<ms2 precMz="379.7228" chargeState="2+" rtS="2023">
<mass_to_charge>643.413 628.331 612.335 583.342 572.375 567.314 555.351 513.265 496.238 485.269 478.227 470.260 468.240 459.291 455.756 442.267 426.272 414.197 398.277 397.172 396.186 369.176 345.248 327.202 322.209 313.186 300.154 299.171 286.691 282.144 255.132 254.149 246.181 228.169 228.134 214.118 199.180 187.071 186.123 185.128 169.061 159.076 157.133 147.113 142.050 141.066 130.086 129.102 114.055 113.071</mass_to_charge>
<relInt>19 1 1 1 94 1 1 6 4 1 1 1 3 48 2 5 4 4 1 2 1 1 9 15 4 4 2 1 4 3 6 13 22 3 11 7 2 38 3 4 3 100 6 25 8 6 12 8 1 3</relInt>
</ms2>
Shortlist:
1. N[Deamidated]ALNVVK, firm
Modified residues: deamidation on N1
Formula: C33H59N9O11
Theoretical neutral mass: 757.4334 Da
Precursor error: -3.1 ppm
Explained intensity: 90%
From protein: C-Jun-amino-terminal kinase-interacting protein 3 (MAPK8IP3, Q9UPT6)
Position in protein: 435-441
Identified fragments:
y1: 147.11
y2: 246.18
y3: 345.25
y4: 459.29
y5: 572.38
y5^2: 286.69
y6: 643.41
y6^2: 322.21
b2: 187.07
b3: 300.15
b4: 414.20
b5: 513.27
b6: 612.34
y1-H2O: 129.10
y1-NH3: 130.09
y2-H2O: 228.17
y4-NH3: 442.27
y5-NH3: 555.35
b2-H2O: 169.06
b3-H2O: 282.14
b4-H2O: 396.19
b4-NH3: 397.17
b5-NH3: 496.24
a2: 159.08
a5: 485.27
internal-AL-CO: 157.13
internal-AL: 185.13
internal-NV-CO: 186.12
internal-NV: 214.12
internal-LN: 228.13
internal-ALN: 299.17
internal-NVV: 313.19
internal-LNV: 327.20
internal-LNVV: 426.27

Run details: This sample is of Homo sapiens origin. Digestion enzyme: trypsin. Acquired with HCD fragmentation.